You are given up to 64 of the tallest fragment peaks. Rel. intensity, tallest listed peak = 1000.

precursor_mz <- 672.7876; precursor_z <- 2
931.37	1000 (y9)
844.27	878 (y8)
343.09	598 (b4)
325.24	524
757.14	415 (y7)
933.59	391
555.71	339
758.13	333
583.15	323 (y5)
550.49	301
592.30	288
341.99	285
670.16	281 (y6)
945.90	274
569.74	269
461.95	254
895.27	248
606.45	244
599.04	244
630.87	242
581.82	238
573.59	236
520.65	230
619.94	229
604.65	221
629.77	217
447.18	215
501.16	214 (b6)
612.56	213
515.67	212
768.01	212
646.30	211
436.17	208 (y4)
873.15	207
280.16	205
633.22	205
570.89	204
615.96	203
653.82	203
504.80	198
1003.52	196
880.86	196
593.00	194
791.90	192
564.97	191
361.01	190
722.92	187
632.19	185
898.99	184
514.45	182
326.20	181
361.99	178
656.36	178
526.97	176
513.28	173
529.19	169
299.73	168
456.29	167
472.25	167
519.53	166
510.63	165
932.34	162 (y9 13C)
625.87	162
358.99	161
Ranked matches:
1. [-17.0265]-QSSGASSSSFSSSR	firm, 99%
Formula: C52H81N17O25 | Calculated mass: 1343.5590 Da | Precursor error: +1.3 ppm | Cleavages seen: 7 of 13

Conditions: The study's record names Rattus norvegicus and Mus musculus. The study asks how insulin regulates microtubules and the plus-end tracking protein network, centred on CLASP2 and G2L1, in 3T3-L1 adipocytes. Targeted phosphoproteomics of immunoprecipitated proteins in insulin-treated versus untreated cells, and G2L1 interactome studies, were done by gel-based LC-MS. The fragment scans are low resolution (about ±0.5 m/z).